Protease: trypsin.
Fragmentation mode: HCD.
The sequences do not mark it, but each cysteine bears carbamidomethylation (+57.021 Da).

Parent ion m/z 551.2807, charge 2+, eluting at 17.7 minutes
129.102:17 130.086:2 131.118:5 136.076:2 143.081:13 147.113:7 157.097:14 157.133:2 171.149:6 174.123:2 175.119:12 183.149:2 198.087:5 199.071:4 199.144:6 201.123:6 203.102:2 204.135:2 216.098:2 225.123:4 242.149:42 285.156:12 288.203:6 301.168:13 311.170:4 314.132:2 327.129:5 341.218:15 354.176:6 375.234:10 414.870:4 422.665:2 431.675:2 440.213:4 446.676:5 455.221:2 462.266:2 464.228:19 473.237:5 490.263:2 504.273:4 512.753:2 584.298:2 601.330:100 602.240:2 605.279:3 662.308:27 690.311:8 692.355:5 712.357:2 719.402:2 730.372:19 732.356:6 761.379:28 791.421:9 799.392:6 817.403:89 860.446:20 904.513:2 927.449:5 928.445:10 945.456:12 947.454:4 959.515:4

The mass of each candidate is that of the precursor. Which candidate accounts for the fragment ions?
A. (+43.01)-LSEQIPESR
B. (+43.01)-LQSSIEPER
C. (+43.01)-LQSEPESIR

The answer is (+43.01)-LQSEPESIR, option C. Looking at matched b and y ions, we get 7 for A, 8 for B and 13 for C.

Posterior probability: 0.99
Annotated peaks:
ion	m/z
y5	601.330
y7	817.403
y8-H2O 2+	464.228
y6	730.372
a1	129.102
b1	157.097
y5 2+	301.168
b2	285.156
y1	175.119
y8	945.456
y3	375.234
y8-NH3	928.445
y2	288.203
b3-H2O	354.176
int SI	201.123
y7-H2O	799.392
int QS-H2O	198.087
b8	927.449
y8 2+	473.237
y4	504.273
int SEP	314.132
int QS	216.098
y6-H2O	712.357
y5-NH3	584.298